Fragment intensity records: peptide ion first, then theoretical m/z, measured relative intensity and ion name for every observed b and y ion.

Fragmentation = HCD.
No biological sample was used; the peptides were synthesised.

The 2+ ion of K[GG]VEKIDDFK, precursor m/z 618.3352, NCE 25
147.113 15 y1
294.181 94 y2
342.214 6 b2
409.208 13 y3
471.256 8 b3
524.235 5 y4
545.282 5 b8++
599.351 3 b4
637.319 5 y5
712.435 4 b5
765.414 8 y6
827.462 15 b6
894.457 25 y7
942.489 100 b7
993.525 4 y8
1089.557 19 b8

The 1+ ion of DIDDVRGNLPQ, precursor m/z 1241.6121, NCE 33
229.118 3 b2
244.129 18 y2
344.145 2 b3
357.213 2 y3
459.172 9 b4
558.241 5 b5
684.379 4 y6
714.342 11 b6
771.363 1 b7
783.447 100 y7
885.406 6 b8
898.474 27 y8
998.490 7 b9
1013.501 2 y9
1095.543 3 b10
1126.585 18 y10

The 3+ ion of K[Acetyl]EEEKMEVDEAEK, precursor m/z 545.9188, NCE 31
147.113 46 y1
215.103 3 b3++
276.155 22 y2
300.155 69 b2
343.671 5 b5++
345.669 2 y6++
347.193 33 y3
409.192 12 b6++
429.198 30 b3
473.713 36 b7++
475.710 7 y8++
476.235 39 y4
523.247 12 b8++
539.758 33 y9++
558.241 37 b4
580.761 22 b9++
591.262 97 y5
604.279 22 y10++
645.282 18 b10++
668.800 79 y11++
680.800 6 b11++
686.336 22 b5
690.330 100 y6
733.322 93 y12++
817.376 19 b6
819.373 97 y7
946.419 32 b7
950.414 68 y8
1045.487 7 b8
1078.509 10 y9
1160.514 7 b9
1207.551 2 y10
1289.557 3 b10
1360.594 3 b11

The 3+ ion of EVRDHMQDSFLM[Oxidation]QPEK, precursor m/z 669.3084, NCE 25
373.208 33 y3
448.706 50 b7++
506.219 50 b8++
549.735 33 b9++
623.269 17 b10++
637.305 33 b5
648.302 100 y5
679.812 17 b11++
761.386 33 y6
768.346 17 b6
817.359 17 b13++
908.455 17 y7
995.487 33 y8
1110.514 33 y9

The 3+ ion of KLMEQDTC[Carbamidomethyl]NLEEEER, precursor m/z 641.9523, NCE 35
175.119 33 y1
242.186 6 b2
304.162 37 y2
373.181 2 b6++
373.227 15 b3
423.705 9 b7++
433.204 26 y3
502.269 10 b4
562.247 67 y4
617.284 4 b10++
630.328 10 b5
691.289 100 y5
745.355 25 b6
804.373 31 y6
846.403 14 b7
918.416 24 y7
1006.433 9 b8
1078.447 7 y8
1120.476 16 b9

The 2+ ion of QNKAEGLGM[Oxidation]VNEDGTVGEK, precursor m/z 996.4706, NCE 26
333.177 71 y3
432.245 29 y4
442.241 29 b4
571.283 57 b5
590.314 100 y6
741.389 29 b7
875.420 57 y17++
923.418 43 b18++
932.441 29 y18++
948.427 43 y9
1251.552 86 y12
1402.627 29 b13
1421.658 43 y14

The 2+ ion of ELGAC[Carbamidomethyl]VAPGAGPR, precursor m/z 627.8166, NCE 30
243.134 7 b2
272.172 1 y2
277.656 2 y6++
300.155 11 b3
329.193 5 y3
371.193 5 b4
400.230 1 y4
442.724 8 y9++
457.252 4 y5
531.223 3 b5
554.305 100 y6
563.295 2 y12++
625.342 100 y7
630.292 3 b6
701.329 2 b7
724.410 52 y8
884.441 53 y9
955.478 10 y10
1012.499 37 y11

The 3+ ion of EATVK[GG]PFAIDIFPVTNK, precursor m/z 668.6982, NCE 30
147.113 3 y1
201.087 8 b2
261.156 15 y2
279.666 11 y5++
302.135 6 b3
353.200 7 y6++
362.203 19 y3
401.203 2 b4
461.272 5 y4
479.753 2 b8++
558.325 100 y5
559.316 27 y10++
593.809 2 b10++
643.341 9 b5
681.377 5 y12++
705.393 49 y6
740.394 1 b6
802.446 13 y13++
818.477 17 y7
887.462 1 b7
933.504 38 y8
958.499 8 b8
1046.588 10 y9
1071.583 2 b9
1117.625 4 y10
1186.610 5 b10
1264.694 1 y11
1299.694 1 b11
1361.746 8 y12

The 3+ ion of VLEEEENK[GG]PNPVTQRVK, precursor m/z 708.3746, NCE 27
147.113 2 y1
213.160 28 b2
342.202 6 b3
402.282 2 y3
414.259 8 y7++
471.245 2 b4
519.806 11 y9++
530.341 2 y4
600.288 1 b5
631.389 14 y5
640.875 6 y10++
697.333 2 b11++
697.897 8 y11++
730.457 3 y6
762.418 14 y12++
826.939 23 y13++
891.461 37 y14++
941.553 2 y8
955.982 100 y15++
1012.524 24 y16++
1038.605 20 y9
1085.511 5 b8
1296.607 2 b10

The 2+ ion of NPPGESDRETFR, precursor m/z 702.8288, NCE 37
175.119 72 y1
212.103 23 b2
309.156 12 b3
322.187 10 y2
423.235 30 y3
455.723 23 y7++
520.244 5 y8++
548.755 10 y9++
552.278 23 y4
597.281 70 y10++
645.807 100 y11++
697.279 9 b7
708.379 26 y5
910.438 5 y7
982.422 4 b9
1083.470 5 b10
1096.502 4 y9
1193.555 25 y10
1230.539 10 b11

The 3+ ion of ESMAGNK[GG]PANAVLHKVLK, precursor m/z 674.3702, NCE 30
147.113 40 y1
217.082 39 b2
260.197 18 y2
348.122 19 b3
359.265 25 y3
369.255 15 y6++
487.360 24 y4
511.329 8 y9++
546.848 9 y10++
595.374 76 y11++
624.419 41 y5
716.443 47 y12++
737.503 62 y6
773.465 22 y13++
801.976 100 y14++
832.362 10 b7
836.572 31 y7
837.494 89 y15++
903.014 29 y16++
907.609 15 y8
1021.652 12 y9
1092.689 13 y10
1189.742 88 y11